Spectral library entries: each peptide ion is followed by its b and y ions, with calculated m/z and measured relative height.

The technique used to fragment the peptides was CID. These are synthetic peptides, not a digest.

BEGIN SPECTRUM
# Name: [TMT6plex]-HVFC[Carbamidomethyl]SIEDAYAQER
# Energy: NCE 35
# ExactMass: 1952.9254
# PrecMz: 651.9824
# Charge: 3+
      m/z      相対強度        帰属
=============================
 304.1616         7        y2
 307.1866         3      b3++
 333.6639         1      y5++
 367.2291         2        b1
 387.2019        12      b4++
 430.7180        16      b5++
 432.2201        18        y3
 466.2975         6        b2
 487.2600        15      b6++
 491.2173         3      y8++
 503.2572        37        y4
 547.7593         3      y9++
 551.7812        45      b7++
 591.2753         2     y10++
 609.2947       100      b8++
 613.3660         9        b3
 644.8133        13      b9++
 666.3206        40        y5
 671.2906         3     y11++
 726.3450        22     b10++
 737.3577        14        y6
 744.8248         1     y12++
 761.8635        14     b11++
 773.3966         6        b4
 825.8928         7     b12++
 852.3846        28        y7
 860.4286         5        b5
 890.4141        10     b13++
 973.5127         7        b6
 981.4272        34        y8
1094.5112         2        y9
1102.5553         1        b7
1181.5433         2       y10
END SPECTRUM

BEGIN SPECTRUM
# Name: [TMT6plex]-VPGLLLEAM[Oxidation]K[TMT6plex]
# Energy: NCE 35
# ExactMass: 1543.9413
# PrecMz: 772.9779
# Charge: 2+
      m/z      相対強度        帰属
=============================
 329.2386        52        b1
 376.2757         8        y1
 483.3128         2        b3
 523.3112         4        y2
 531.8251         1      y7++
 594.3483        12        y3
 596.3969         7        b4
 608.8622        46      y9++
 709.4810         8        b5
 723.3909        10        y4
 822.5651         6        b6
 836.4749        11        y5
 949.5590         6        y6
 951.6076        11        b7
1022.6448         5        b8
1062.6431         2        y7
1119.6646         1        y8
1169.6802         2        b9
1216.7173       100        y9
END SPECTRUM

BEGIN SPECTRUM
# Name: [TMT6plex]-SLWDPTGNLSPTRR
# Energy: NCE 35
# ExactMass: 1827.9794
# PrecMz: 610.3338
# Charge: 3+
      m/z      相対強度        帰属
=============================
 317.2022         1        b1
 430.2863         2        b2
 450.7541         2      y8++
 501.2780         2      y9++
 529.3205         3        y4
 549.8044       100     y10++
 616.3656         3        b3
 731.3926        71        b4
 827.9412         5     b13++
 828.4453         5        b5
END SPECTRUM

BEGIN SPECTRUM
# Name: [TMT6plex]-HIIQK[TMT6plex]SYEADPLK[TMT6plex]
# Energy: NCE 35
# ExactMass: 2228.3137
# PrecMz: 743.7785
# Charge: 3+
      m/z      相対強度        帰属
=============================
 367.2291         5        b1
 376.2757        11        y1
 480.3132         4        b2
 489.3598         2        y2
 532.7949         1      y7++
 539.8605         6      b5++
 583.3765         4      b6++
 586.4125        59        y3
 593.3973         3        b3
 664.9082         7      b7++
 701.4395         4        y4
 721.4558        10        b4
 729.4294        14      b8++
 754.9399         1      y9++
 764.9481         5      b9++
 772.4766         4        y5
 818.9692         3     y10++
 822.4615       100     b10++
 870.9879         1     b11++
 875.5112         9     y11++
 901.5192         3        y6
 927.5299         4     b12++
 932.0532         7     y12++
1064.5825         1        y7
1151.6146         1        y8
1165.7457         2        b6
1328.8091         2        b7
END SPECTRUM

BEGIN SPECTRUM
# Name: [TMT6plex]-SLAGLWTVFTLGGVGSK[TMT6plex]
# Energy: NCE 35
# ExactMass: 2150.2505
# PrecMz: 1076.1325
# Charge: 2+
      m/z      相対強度        帰属
=============================
 317.2022        11        b1
 376.2757        51        y1
 430.2863        18        b2
 463.3078        25        y2
 474.2898        10      y8++
 501.3234        18        b3
 520.3292        37        y3
 547.8240         3      y9++
 558.3448        36        b4
 597.3582         8     y10++
 619.3976        16        y4
 671.4290        51        b5
 676.4191        33        y5
 733.4406        92        y6
 740.9217        16     y12++
 797.4637        19     y13++
 846.5247        53        y7
 857.5082        45        b6
 861.4930         3     y15++
 947.5723        55        y8
 958.5559        47        b7
1057.6244       100        b8
1094.6407        63        y9
1193.7091        32       y10
1204.6927        34        b9
1294.7568        56       y11
1305.7405        27       b10
1418.8245         5       b11
1475.8459         7       b12
1480.8362        56       y12
1532.8674        10       b13
1593.9202         4       y13
1631.9358        10       b14
1650.9417        15       y14
1688.9573         5       b15
1721.9788         8       y15
1775.9894        14       b16
1835.0629         1       y16
END SPECTRUM

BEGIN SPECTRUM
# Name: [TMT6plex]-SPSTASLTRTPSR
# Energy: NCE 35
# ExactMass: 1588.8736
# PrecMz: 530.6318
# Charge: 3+
      m/z      相対強度        帰属
=============================
 175.1190        15        y1
 230.6293        19      y4++
 317.2022        19        b1
 359.2037        16        y3
 414.2550         5        b2
 415.7458         2      y7++
 459.2618         6      y8++
 460.2514        24        y4
 494.7803        50      y9++
 501.2870        13        b3
 545.3042         5     y10++
 565.8220        23      b9++
 588.8202         3     y11++
 602.3347        23        b4
 616.3525        13        y5
 637.3466        63     y12++
 664.8722         3     b11++
 673.3718        19        b5
 708.3882        48     b12++
 717.4002       100        y6
 760.4039        26        b6
 830.4843         3        y7
 873.4879         5        b7
 974.5356         3        b8
END SPECTRUM

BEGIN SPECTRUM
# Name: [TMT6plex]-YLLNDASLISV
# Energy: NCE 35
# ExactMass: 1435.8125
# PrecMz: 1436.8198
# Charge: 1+
      m/z      相対強度        帰属
=============================
 506.3176         4        b2
 619.4017         6        b3
 733.4446         6        b4
 848.4716        39        b5
 919.5087        17        b6
1006.5406        28        b7
1119.6248        49        b8
1232.7089       100        b9
1319.7408        22       b10
END SPECTRUM

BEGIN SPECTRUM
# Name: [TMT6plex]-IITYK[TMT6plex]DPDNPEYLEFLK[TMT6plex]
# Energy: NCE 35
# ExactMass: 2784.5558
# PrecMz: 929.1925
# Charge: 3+
      m/z      相対強度        帰属
=============================
 343.2543         6        b1
 376.2757         7        y1
 456.3383         5        b2
 489.3598         6        y2
 539.3572         6      b5++
 557.3860         2        b3
 596.8707       100      b6++
 634.3604         1      y8++
 636.4282        14        y3
 645.3971         3      b7++
 702.9106        69      b8++
 720.4493         2        b4
 759.9321        27      b9++
 765.4708        14        y4
 797.4218         2     y11++
 808.4584         3     b10++
 872.9797        12     b11++
 878.5549        12        y5
 954.5114        17     b12++
1011.0534        15     b13++
1033.5642         3     y13++
1041.6182         8        y6
1075.5747        19     b14++
1077.7073         2        b5
1115.0958         2     y14++
1149.1089        11     b15++
1165.6196         7     y15++
1170.6608         2        y7
1192.7341         8        b6
1205.6510         4     b16++
1222.1617        10     y16++
1267.7135        11        y8
1381.7565        24        y9
1404.8138         2        b8
1518.8568         3        b9
1593.8362        30       y11
END SPECTRUM

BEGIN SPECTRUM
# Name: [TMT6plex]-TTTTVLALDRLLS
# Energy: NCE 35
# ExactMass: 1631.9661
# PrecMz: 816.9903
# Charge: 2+
      m/z      相対強度        帰属
=============================
 331.2179         6        b1
 358.7187         2      y6++
 432.2656         4        b2
 450.7793         1      y8++
 488.3191        35        y4
 533.3132         6        b3
 603.3461         4        y5
 634.3609        15        b4
 651.8850        47     y12++
 707.9270        36     b11++
 716.4301        12        y6
 733.4293        31        b5
 764.4690       100     b12++
 787.4672        18        y7
 846.5134        23        b6
 900.5513        19        y8
 917.5505        26        b7
 999.6197        11        y9
1030.6345         8        b8
1100.6674        12       y10
1145.6615        36        b9
1201.7151        10       y11
1302.7627        15       y12
END SPECTRUM

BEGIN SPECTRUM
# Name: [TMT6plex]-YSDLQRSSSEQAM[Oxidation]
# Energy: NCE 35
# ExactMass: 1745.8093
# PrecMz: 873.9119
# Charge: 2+
      m/z      相対強度        帰属
=============================
 365.1489         1        y3
 393.2336         7        b1
 480.2656         3        b2
 496.7718         6      b6++
 595.2925        83        b3
 627.3198         6      b9++
 677.7988        11     y12++
 691.8411        40     b10++
 708.3766         7        b4
 755.8704        53     b11++
 791.3890       100     b12++
 836.4351         7        b5
 911.3887         3        y8
 992.5363         7        b6
1039.4473         3        y9
1079.5682         1        b7
1152.5314        49       y10
1166.6003         4        b8
1253.6323         3        b9
1267.5583         3       y11
1354.5903         6       y12
1382.6749        10       b10
1510.7335         3       b11
1581.7706         4       b12
END SPECTRUM

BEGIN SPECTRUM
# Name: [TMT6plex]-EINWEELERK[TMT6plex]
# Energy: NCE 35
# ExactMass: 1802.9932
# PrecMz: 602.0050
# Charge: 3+
      m/z      相対強度        帰属
=============================
 188.6415         1      y1++
 266.6920        25      y2++
 331.2133         7      y3++
 359.2128        14        b1
 376.2757        33        y1
 387.7554        39      y4++
 452.2767        85      y5++
 472.2969        10        b2
 516.7980         6      y6++
 532.3768         6        y2
 586.3398        28        b3
 609.8376         4      y7++
 661.4194         1        y3
 666.8591        14      y8++
 714.8697        17      b9++
 723.4011       100      y9++
 772.4191        26        b4
 774.5035         3        y4
 901.4617        47        b5
 903.5461         4        y5
1030.5043        39        b6
1032.5887         1        y6
1143.5884         6        b7
1272.6310        14        b8
END SPECTRUM